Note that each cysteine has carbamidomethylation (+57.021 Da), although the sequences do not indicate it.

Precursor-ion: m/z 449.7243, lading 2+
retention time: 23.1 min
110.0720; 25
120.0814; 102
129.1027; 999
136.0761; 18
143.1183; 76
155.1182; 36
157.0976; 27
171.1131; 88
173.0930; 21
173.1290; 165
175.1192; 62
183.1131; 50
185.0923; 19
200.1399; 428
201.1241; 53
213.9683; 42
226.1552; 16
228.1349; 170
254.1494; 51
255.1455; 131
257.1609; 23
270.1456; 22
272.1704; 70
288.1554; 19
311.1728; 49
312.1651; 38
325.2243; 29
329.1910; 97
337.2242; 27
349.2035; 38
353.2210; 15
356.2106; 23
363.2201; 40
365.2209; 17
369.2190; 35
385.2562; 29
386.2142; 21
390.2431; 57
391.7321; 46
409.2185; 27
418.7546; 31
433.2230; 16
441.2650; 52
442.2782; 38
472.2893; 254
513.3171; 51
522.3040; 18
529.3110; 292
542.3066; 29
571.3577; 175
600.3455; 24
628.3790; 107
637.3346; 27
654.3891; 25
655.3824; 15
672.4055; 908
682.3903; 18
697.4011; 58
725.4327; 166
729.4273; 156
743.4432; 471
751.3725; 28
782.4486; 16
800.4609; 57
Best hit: FNDLAYR, 0.90
Calculated monoisotopic mass: 897.4345 Da
Error: -0.5 ppm
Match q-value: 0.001
From protein: Beta-mannosidase (manba, Q7ZVY7)
Organism: Danio rerio
Stretches of unproven order: A5-Y6
Interpreted peaks: {"Imm-F": 120.0814, "y(1)": 175.1192, "y(6)": 751.3725, "y(5)": 637.3346, "y(3)": 409.2185, "Imm-Y": 136.0761, "y(4)": 522.3040}

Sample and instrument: Sample source (organism): Danio rerio. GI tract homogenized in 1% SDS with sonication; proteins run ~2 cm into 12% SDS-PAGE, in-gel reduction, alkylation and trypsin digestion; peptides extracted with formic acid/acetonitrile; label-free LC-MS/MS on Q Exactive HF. Recorded for this sample: material: gastrointestinal tract. Proteins were proteolysed with trypsin. Mass spectrometer Q Exactive HF, fragmentation HCD.